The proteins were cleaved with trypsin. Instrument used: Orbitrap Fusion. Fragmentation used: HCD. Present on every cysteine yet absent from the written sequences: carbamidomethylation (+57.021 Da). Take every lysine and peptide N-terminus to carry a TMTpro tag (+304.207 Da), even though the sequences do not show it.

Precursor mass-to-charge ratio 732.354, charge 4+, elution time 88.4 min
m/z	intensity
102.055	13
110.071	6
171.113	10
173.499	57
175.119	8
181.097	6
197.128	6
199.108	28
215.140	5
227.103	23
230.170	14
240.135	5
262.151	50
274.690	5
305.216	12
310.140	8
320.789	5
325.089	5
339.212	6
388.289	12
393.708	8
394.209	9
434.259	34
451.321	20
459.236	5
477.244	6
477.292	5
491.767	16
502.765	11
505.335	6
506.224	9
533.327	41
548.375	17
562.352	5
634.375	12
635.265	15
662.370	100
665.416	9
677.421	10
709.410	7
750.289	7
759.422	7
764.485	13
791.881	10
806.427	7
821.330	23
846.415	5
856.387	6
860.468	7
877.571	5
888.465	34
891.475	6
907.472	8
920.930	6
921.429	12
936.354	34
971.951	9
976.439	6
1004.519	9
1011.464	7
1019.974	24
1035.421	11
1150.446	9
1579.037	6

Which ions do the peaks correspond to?
175.119: y1 +R, 262.151: y2 +S, 506.224: y4 +ED, 635.265: y5 +E, 750.289: y6 +D, 821.330: y7 +A, 936.354: y8 +D, 1035.421: y9 +V, 1150.446: y10 +D, 791.881: y11²⁺ +K, 920.930: y13²⁺ +EE, 1019.974: y15²⁺ +PT, 434.259: b1 +E, 533.327: b2 +V, 662.370: b3 +E, 759.422: b4 +P, 888.465: b5 +E, 1011.464: y15-NH3²⁺, 505.335: a2, 634.375: a3, 860.468: a5, 171.113: PT-CO internal, 181.097: PT-H2O internal, 199.108: PT internal, 227.103: EP internal, 562.352: EK internal, 806.427: EEKD internal, 1004.519: PTEEKD internal, 102.055: imm(E), 305.216: whole tag, 921.429: y13²⁺ isotope

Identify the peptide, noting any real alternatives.
EVEPEPTEEKDVDADEEDSR
Confidence: 0.99

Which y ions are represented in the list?
y1, y2, y4, y5, y6, y7, y8, y9, y10, y11, y13 and y15.

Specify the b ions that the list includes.
b1, b2, b3, b4 and b5.

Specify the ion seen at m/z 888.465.
mz=888.465; ion=b5; description=the first 5 residues (EVEPE), charge 1+

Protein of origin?
Eukaryotic translation initiation factor 2 subunit 2 (Eif2s2, Q99L45), residues 43 to 62.